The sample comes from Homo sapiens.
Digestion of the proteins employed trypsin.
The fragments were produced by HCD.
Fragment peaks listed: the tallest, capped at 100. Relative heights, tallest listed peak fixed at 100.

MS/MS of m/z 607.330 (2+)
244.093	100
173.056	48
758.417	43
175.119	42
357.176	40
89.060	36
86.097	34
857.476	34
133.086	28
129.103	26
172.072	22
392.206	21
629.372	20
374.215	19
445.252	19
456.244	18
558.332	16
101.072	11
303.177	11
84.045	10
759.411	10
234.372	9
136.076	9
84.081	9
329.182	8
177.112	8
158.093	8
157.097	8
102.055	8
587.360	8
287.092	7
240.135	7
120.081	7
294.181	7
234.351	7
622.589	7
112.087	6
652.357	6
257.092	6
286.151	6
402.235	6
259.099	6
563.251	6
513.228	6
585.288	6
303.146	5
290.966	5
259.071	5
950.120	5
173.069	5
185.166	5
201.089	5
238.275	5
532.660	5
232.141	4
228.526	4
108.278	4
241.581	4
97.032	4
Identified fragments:
175.12  y1+ +R
232.14  y2+ +G
303.18  y3+ +A
374.22  y4+ +A
445.25  y5+ +A
558.33  y6+ +L
629.37  y7+ +A
758.42  y8+ +E
857.48  y9+ +V
173.06  b1+ +(carb)-E
244.09  b2+ +A
357.18  b3+ +L
456.24  b4+ +V
585.29  b5+ +E
158.09  y1-NH3+
286.15  y3-NH3+
329.18  a3+
201.09  internal-EA
84.05  imm E-H2O
86.10  imm L/I
102.06  imm E
112.09  imm R-NH3
Proposed sequence: (carb)-EALVEALAAAGR
Estimated confidence: 0.99
Formula: C51H88N16O18
Calculated monoisotopic mass: 1212.6463 Da
Explained intensity: 60%
Protein: Coiled-coil domain-containing protein 88B (CCDC88B, A6NC98)
Residues: 812-823
Organism: Homo sapiens
Measured neutral mass: 1212.645 Da
Residues whose order the peaks leave open: none